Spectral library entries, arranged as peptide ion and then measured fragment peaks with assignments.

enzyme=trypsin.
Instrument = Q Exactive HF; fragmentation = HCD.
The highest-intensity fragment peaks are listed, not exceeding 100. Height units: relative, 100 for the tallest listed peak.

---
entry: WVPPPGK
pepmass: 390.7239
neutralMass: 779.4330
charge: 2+
mz_values: [102.055,110.072,113.412,115.087,116.071,120.081,126.055,127.087,129.102,130.065,130.070,130.086,132.081,136.076,144.081,147.113,149.023,157.097,158.093,159.092,167.034,167.118,170.060,172.112,173.092,173.128,175.119,183.113,184.112,186.128,187.087,191.424,195.113,196.112,197.129,199.180,199.624,201.123,204.134,205.101,213.135,215.139,219.149,221.103,225.063,227.175,241.133,243.134,244.166,248.150,249.098,250.083,251.150,255.145,258.160,267.109,268.650,269.129,270.145,271.176,272.171,275.130,277.656,283.177,286.154,288.203,301.187,307.131,316.187,324.160,325.682,334.197,334.219,349.187,362.183,362.238,367.198,372.685,380.192,380.230,382.210,398.239,400.850,408.234,425.261,476.258,477.282,493.275,495.292,519.266,536.295,537.281,554.304,556.292,594.358,647.315,650.360,667.388,693.340,730.143]
intensity_values: [3,13,1,2,2,8,9,3,13,15,1,7,5,3,2,11,4,5,3,16,1,4,9,1,2,2,27,1,3,14,12,1,7,2,2,49,1,4,5,3,17,8,3,2,2,12,35,4,2,14,6,1,3,2,55,7,8,6,6,2,10,1,4,1,5,10,20,1,2,3,1,24,2,2,3,1,5,3,9,3,2,52,1,7,42,2,3,2,56,3,7,3,100,2,1,1,6,80,3,1]
annotation: [null,null,null,null,null,null,null,null,"y1-H2O",null,null,"y1-NH3",null,null,null,"y1",null,null,null,"W immonium",null,null,null,null,null,null,null,null,null,null,null,null,null,null,null,null,"y4^2",null,"y2",null,null,null,null,null,null,null,null,null,null,"y5^2",null,null,null,null,"a2",null,null,null,null,null,null,null,null,"y3-H2O","b2",null,"y3",null,null,null,null,null,null,"internal PPPG",null,null,null,null,null,"y4-H2O","parent-NH3^2","y4",null,null,null,null,null,null,"y5",null,null,null,null,null,"y6",null,null,null,null,null]
Probability: 99%

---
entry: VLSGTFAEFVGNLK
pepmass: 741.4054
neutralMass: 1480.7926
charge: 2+
mz_values: [102.055,103.054,110.071,120.080,129.065,129.102,130.086,131.117,136.075,141.102,143.117,145.096,147.112,157.096,159.076,159.091,169.096,171.112,173.091,173.128,175.118,177.102,183.148,185.164,186.123,187.143,197.128,200.102,201.122,211.143,213.159,214.118,215.138,216.097,221.127,225.122,228.096,231.112,240.133,246.107,249.122,251.101,254.149,258.143,260.195,271.139,276.166,277.117,288.132,299.170,300.190,315.202,327.164,335.169,341.180,347.170,348.152,353.216,357.212,374.237,375.164,414.233,418.205,431.259,446.201,447.220,464.212,495.222,530.328,531.289,575.242,644.331,677.395,722.310,724.327,788.427,806.437,819.467,821.380,839.382,877.474,959.949,969.507,1016.964,1024.542,1042.602,1046.971,1051.516,1067.485,1067.989,1120.989,1123.528,1124.515,1125.578,1126.593,1179.021,1182.609,1251.637,1252.623,1269.641]
intensity_values: [5,3,13,71,4,49,8,4,17,3,6,5,17,3,5,5,4,4,3,6,11,4,25,100,9,3,22,4,16,9,35,4,28,7,4,20,7,4,4,9,5,3,4,4,6,4,4,4,4,3,7,5,7,3,4,6,7,13,3,6,5,6,3,34,6,3,3,4,18,3,5,4,22,4,6,3,21,3,4,3,34,3,5,4,23,4,3,4,3,4,3,5,4,5,5,4,11,7,4,39]
annotation: ["E immonium",null,null,"F immonium",null,"y1-H2O","y1-NH3",null,null,null,null,null,"y1","internal VG","internal GT",null,null,null,null,"internal LS-CO",null,null,null,"a2",null,null,null,null,"internal LS",null,"b2",null,null,null,"internal TF-CO",null,"internal SGT-H2O","internal TF-H2O","internal LSG-H2O","internal SGT","internal TF",null,null,"internal LSG","y2","internal VGN",null,"internal EF",null,null,"b3",null,null,null,null,null,"internal FAE",null,"b4","y3",null,"y4-NH3","internal FVGN","y4",null,"internal AEFV",null,"internal FAEF","y5",null,null,null,"y6",null,null,"y7-H2O","y7",null,null,null,"y8",null,null,null,"y9",null,null,null,null,null,null,null,null,"y10",null,null,"y11","y12-H2O","y12-NH3","y12"]
Probability: 99%